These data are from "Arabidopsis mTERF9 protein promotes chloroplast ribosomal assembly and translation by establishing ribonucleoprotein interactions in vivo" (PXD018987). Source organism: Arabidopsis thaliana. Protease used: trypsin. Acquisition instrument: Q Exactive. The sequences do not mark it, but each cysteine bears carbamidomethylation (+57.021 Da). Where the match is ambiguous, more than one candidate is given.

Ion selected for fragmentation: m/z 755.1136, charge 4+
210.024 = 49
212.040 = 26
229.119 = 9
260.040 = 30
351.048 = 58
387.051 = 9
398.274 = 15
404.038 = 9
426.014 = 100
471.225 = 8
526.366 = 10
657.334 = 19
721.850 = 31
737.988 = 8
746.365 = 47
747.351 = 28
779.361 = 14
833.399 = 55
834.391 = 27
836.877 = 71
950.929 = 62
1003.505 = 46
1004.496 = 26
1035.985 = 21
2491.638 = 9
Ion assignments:
229.119 int. DL
398.274 b4
526.366 b5
657.334 b12^2+
721.850 b13^2+
746.365 y7
779.361 b14^2+
833.399 y8
836.877 b15^2+
950.929 b17^2+
1003.505 y10
1035.985 b19^2+
Sequences that fit:
* KGIVKPEESETDEDDLDLGISPNATSEK isolated at M+1 - 0.75